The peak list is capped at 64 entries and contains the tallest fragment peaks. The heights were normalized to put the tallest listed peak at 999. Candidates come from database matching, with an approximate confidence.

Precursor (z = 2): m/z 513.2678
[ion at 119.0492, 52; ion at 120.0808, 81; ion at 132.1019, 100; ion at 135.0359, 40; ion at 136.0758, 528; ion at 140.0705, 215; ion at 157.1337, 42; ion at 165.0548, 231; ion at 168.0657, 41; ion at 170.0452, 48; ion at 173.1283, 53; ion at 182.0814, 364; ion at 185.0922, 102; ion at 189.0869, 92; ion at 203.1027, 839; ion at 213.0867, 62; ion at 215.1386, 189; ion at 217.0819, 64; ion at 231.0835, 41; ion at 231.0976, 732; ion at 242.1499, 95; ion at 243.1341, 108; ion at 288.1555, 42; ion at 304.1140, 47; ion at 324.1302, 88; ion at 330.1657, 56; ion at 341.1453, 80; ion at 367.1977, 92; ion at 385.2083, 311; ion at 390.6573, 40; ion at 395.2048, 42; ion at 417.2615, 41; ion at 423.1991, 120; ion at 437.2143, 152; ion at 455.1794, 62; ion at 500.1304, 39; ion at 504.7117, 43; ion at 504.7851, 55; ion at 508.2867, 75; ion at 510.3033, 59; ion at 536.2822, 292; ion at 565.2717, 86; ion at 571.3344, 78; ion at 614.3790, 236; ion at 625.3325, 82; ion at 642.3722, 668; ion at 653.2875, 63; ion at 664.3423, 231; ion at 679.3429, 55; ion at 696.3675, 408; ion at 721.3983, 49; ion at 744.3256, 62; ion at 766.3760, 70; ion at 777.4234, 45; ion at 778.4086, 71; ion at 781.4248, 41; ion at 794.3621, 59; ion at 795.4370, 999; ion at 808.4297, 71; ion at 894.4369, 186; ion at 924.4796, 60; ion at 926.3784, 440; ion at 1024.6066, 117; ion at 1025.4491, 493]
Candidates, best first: {"TEVADHIQL": 0.99}
PTMs: none; Calculated mass: 1024.5189 Da; Explained intensity: 42%; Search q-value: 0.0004
Peaks accounted for: 132.10 is y1; 510.30 is y4; 625.33 is y5; 696.37 is y6; 795.44 is y7; 924.48 is y8; 231.10 is b2; 330.17 is b3; 653.29 is b6; 766.38 is b7; 894.44 is b8; 242.15 is y2-H2O; 243.13 is y2-NH3; 679.34 is y6-NH3; 777.42 is y7-H2O; 778.41 is y7-NH3; 213.09 is b2-H2O; 203.10 is a2; 324.13 is internal-ADH; 423.20 is internal-VADH; 437.21 is internal-ADHI

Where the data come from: The sample was obtained from Homo sapiens. Sample conditions: material: primary tumor tissue (colon); clinical group: colorectal adenocarcinoma; extract: HLA class I peptides (W6/32 immunoprecipitation). Enzyme field: none; sample not digested. Instrument = Orbitrap Ascend.